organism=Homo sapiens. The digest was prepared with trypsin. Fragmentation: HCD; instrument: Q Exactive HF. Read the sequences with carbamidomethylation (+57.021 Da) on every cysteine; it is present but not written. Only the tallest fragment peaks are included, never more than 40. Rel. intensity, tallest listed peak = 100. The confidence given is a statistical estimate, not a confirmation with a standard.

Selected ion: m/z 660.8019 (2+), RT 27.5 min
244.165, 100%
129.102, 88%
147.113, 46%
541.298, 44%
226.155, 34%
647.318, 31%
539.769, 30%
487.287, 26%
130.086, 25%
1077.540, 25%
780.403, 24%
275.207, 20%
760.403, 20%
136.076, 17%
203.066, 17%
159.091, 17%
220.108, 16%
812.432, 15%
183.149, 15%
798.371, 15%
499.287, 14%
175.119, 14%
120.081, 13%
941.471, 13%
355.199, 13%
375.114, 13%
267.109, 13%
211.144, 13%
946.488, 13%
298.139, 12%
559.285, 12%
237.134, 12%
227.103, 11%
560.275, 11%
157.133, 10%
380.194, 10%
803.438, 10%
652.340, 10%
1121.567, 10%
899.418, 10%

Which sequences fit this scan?
1. SDGDWICPDKK: near certain

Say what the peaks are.
y1-H2O	129.102
y1-NH3	130.086
y1	147.113
immonium W	159.091
b2	203.066
y2	275.207
b4	375.114
y4	487.287
y5	647.318
y6	760.403
y7	946.488